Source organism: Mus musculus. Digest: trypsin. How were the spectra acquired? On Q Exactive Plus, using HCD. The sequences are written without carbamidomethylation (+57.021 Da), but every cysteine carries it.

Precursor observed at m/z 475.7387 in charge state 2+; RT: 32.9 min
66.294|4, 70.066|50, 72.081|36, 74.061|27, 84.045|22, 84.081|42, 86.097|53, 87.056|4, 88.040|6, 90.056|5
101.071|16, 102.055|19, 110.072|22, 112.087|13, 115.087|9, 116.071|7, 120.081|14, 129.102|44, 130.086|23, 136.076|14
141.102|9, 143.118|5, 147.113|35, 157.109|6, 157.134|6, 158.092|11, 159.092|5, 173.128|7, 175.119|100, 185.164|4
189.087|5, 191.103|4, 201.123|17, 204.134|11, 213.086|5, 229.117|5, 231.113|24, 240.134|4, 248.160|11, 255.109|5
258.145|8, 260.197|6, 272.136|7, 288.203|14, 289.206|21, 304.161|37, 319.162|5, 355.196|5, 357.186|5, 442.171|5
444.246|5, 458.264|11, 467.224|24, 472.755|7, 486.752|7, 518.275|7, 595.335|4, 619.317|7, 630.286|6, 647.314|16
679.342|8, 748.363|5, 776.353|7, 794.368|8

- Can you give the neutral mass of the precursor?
  Take the m/z, subtract 1.00728, multiply what remains by 2, and you get 949.463 Da.

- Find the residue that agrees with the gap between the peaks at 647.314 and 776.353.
  Here the gap is 129.039, a match for glutamate (E) with its residue mass of 129.043.

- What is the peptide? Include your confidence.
  RDFVEER, 0.99

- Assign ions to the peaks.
  175.12: y1 | 304.16: y2 | 72.08: V immonium | 467.22: parent-NH3++ | 84.05: E-H2O immonium | 102.06: E immonium | 647.31: b5 | 120.08: F immonium | 112.09: R-NH3 immonium | 158.09: y1-NH3 | 679.34: y5 | 794.37: y6 | 776.35: b6 | 619.32: a5 | 518.28: b4 | 272.14: b2 | 88.04: D immonium | 157.11: y1-H2O | 630.29: b5-NH3 | 748.36: a6 | 255.11: b2-NH3